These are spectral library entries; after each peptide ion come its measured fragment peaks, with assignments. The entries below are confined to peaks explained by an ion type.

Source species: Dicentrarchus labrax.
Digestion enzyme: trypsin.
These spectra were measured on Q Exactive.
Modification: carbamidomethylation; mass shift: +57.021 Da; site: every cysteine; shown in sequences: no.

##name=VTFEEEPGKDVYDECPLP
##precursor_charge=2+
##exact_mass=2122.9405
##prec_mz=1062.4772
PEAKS
mz[173.129]=11.3 [a2] mz[183.113]=11.8 [b2-18] mz[201.123]=15.8 [b2] mz[211.144]=100.0 [y2-18] mz[229.154]=11.5 [y2] mz[283.176]=19.8 [internal PGK] mz[326.207]=27.5 [y3] mz[330.181]=26.0 [b3-18]
mz[371.174]=60.8 [internal CPL] mz[378.166]=15.4 [internal TFE] mz[388.135]=12.1 [internal EEE] mz[405.106]=17.5 [internal DEC] mz[406.160]=21.3 [internal FEE] mz[408.139]=7.1 [internal YDE] mz[449.239]=9.8 [a4] mz[477.235]=17.1 [b4]
mz[486.237]=14.7 [y4] mz[497.270]=18.0 [internal PGKDV] mz[507.208]=18.3 [internal TFEE] mz[535.204]=13.7 [internal FEEE] mz[568.171]=6.9 [internal YDEC] mz[588.264]=11.5 [b5-18] mz[606.277]=16.9 [b5] mz[660.336]=31.8 [internal PGKDVY]
mz[707.323]=9.0 [a6] mz[717.309]=12.9 [b6-18] mz[735.317]=34.4 [b6] mz[1132.513]=19.6 [b10] mz[1231.589]=27.9 [b11] mz[1274.576]=23.4 [y11-18] mz[1389.632]=20.2 [y12] mz[1394.646]=13.8 [b12]
mz[1509.682]=17.9 [b13] mz[1638.720]=17.3 [b14] mz[1798.753]=21.3 [b15]
ID confidence: 0.99

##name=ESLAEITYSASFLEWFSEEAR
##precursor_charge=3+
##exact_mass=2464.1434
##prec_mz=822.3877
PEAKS
mz[175.119]=21.0 [y1] mz[197.128]=4.9 [internal IT-18] mz[199.072]=12.0 [b2-18] mz[201.087]=19.7 [internal AE] mz[201.123]=4.9 [internal SL] mz[207.113]=12.0 [internal SF-28] mz[215.139]=10.9 [internal IT] mz[217.082]=10.0 [b2]
mz[233.165]=5.7 [internal FL-28] mz[235.108]=6.4 [internal SF] mz[237.123]=8.0 [internal TY-28] mz[243.134]=11.8 [internal EI] mz[246.156]=35.0 [y2] mz[261.160]=6.1 [internal FL] mz[265.118]=6.4 [internal TY] mz[312.156]=26.4 [b3-18]
mz[314.171]=8.7 [internal LAE] mz[330.164]=7.4 [b3] mz[346.124]=4.6 [internal SEE] mz[375.199]=21.2 [y3] mz[383.192]=24.7 [b4-18] mz[401.203]=11.5 [b4] mz[504.242]=20.1 [y4] mz[512.235]=18.9 [b5-18]
mz[530.245]=11.7 [b5] mz[573.263]=5.1 [y5-18] mz[591.273]=84.0 [y5] mz[625.318]=9.9 [b6-18] mz[643.330]=10.2 [b6] mz[720.331]=4.1 [y6-18] mz[726.366]=11.1 [b7-18] mz[738.342]=98.6 [y6]
mz[744.380]=6.6 [b7] mz[889.434]=7.3 [b8-18] mz[924.421]=100.0 [y7] mz[994.472]=4.8 [b9] mz[1035.452]=12.2 [y8-18] mz[1047.503]=4.3 [b10-18] mz[1053.464]=83.8 [y8] mz[1134.534]=7.0 [b11-18]
mz[1166.549]=33.6 [y9] mz[1313.618]=12.1 [y10] mz[1400.652]=13.2 [y11] mz[1558.730]=6.3 [y13] mz[1559.723]=7.7 [y13 13C]
ID confidence: 0.99

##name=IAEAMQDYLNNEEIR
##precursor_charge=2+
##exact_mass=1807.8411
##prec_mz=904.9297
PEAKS
mz[136.076]=82.4 [imm Y] mz[157.133]=43.3 [a2] mz[173.092]=10.1 [internal AE-28] mz[175.090]=8.3 [internal AM-28] mz[175.119]=24.5 [y1] mz[185.128]=80.8 [b2] mz[201.087]=37.3 [internal AE] mz[203.085]=9.2 [internal AM]
mz[215.138]=7.8 [internal EI-28] mz[243.133]=5.9 [internal EI] mz[244.092]=14.2 [internal QD] mz[260.106]=17.0 [internal MQ] mz[272.124]=46.7 [internal AEA] mz[279.097]=5.7 [internal DY] mz[286.176]=6.9 [a3] mz[288.202]=25.2 [y2]
mz[314.171]=37.1 [b3] mz[331.143]=8.6 [internal AMQ] mz[375.132]=9.5 [internal MQD] mz[385.206]=34.0 [b4] mz[403.164]=16.0 [internal AEAM] mz[417.245]=14.8 [y3] mz[516.247]=5.9 [b5] mz[546.287]=14.4 [y4]
mz[660.330]=25.8 [y5] mz[759.335]=8.3 [b7] mz[774.373]=61.9 [y6] mz[887.456]=61.1 [y7] mz[1050.520]=93.1 [y8] mz[1148.522]=10.5 [y9-17] mz[1165.548]=100.0 [y9] mz[1276.581]=29.9 [y10-17]
mz[1293.606]=82.7 [y10] mz[1424.644]=45.8 [y11] mz[1495.684]=29.5 [y12]
ID confidence: 0.99